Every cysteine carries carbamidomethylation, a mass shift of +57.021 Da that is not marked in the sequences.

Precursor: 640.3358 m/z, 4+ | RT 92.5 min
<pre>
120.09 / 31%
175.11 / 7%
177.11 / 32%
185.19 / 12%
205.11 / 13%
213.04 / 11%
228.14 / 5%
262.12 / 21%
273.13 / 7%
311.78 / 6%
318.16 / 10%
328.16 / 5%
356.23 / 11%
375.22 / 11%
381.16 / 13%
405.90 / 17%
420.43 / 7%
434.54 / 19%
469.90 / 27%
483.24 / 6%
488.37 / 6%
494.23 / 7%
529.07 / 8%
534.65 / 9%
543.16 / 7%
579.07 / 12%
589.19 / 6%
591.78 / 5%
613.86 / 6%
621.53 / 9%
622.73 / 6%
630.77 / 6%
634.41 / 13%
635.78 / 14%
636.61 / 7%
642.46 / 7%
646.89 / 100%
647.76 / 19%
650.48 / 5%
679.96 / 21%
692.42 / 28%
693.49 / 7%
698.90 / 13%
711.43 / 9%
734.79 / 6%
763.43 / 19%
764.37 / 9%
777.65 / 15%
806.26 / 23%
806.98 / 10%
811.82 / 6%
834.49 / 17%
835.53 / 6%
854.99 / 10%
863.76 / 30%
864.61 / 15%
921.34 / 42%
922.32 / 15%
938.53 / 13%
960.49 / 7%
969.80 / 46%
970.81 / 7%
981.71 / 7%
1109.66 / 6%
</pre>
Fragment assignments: imm. F (120.09); y1 (175.11); a2 (177.11); b2 (205.11); b3 (262.12); a4 (381.16); b6 (621.53); b13-H2O^2+ (630.77); precursor-H2O^4+ (635.78); y17^3+ (646.89); y18^3+ (679.96); y11^2+ (698.90); y13^2+ (777.65); y14^2+ (806.26); y22^3+ (834.49); y15^2+ (863.76); y16^2+ (921.34); y7-NH3 (938.53); y17-H2O^2+ (960.49); y17^2+ (969.80)
Candidate: GFGFIVPDDGSADVLLHITCLRR [secure]
Chemical formula: C114H180N32O33S
Calculated monoisotopic mass: 2557.3111 Da
Bond coverage: 11 of 22
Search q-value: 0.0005
Neutral mass: 2557.314 Da
Residues the ladder does not order: F4-I5, S11-A12, D13-R22

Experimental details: This one is from Methylorubrum extorquens PA1. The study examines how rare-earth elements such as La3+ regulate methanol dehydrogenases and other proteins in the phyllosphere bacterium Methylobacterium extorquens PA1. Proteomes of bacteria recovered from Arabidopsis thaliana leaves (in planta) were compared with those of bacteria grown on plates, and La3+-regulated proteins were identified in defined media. The sample: strain: PA1; material: bacterial cells; setting: in planta (Arabidopsis thaliana phyllosphere). Cleavage enzyme: trypsin. Mass spectrometer Orbitrap Fusion, fragmentation HCD. Low-resolution MS/MS; allow 0.5 m/z on fragment masses.